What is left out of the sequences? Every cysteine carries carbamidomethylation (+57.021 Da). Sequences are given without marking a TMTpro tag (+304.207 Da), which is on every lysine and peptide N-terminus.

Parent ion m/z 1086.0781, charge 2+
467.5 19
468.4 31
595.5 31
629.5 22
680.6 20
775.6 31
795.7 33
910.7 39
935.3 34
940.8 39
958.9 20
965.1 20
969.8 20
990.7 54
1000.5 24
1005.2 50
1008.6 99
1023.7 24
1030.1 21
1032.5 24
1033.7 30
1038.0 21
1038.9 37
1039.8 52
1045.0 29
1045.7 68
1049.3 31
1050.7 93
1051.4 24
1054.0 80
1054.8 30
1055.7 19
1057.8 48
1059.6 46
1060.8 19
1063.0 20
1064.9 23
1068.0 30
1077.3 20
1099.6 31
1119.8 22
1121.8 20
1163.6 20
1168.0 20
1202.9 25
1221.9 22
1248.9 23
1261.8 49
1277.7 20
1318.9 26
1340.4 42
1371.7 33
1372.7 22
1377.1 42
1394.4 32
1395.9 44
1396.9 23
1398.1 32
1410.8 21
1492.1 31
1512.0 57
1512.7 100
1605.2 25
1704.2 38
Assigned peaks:
468.4 b1
595.5 y3
680.6 b3
795.7 b4
910.7 b5
969.8 y7
1039.8 b6
1077.3 precursor-H2O²⁺
1202.9 b7
1261.8 y9
1492.1 y11
1605.2 y12
1704.2 y13
ID: YVLDDEYTSSVGSK, probability 99%
PTMs: only the fixed ones; Formula: C84[13C]14H153N17[15N]4O33; Theoretical neutral mass: 2170.1291 Da; Precursor error: +5.8 ppm; Intensity explained: 19%; Cleavages seen: 8 of 13; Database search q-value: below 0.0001; From protein: Tyrosine-protein kinase BTK (BTK, Q06187); Residues whose order the peaks leave open: T8-V11, G12-K14

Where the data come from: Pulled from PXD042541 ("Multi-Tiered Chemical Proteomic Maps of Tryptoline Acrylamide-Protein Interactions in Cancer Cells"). The sample originates from Homo sapiens. The sample: strain: Ramos; material: cells. The proteins underwent trypsin digestion. For these spectra the fragmentation method was CID. Fragment m/z values are accurate only to about 0.5.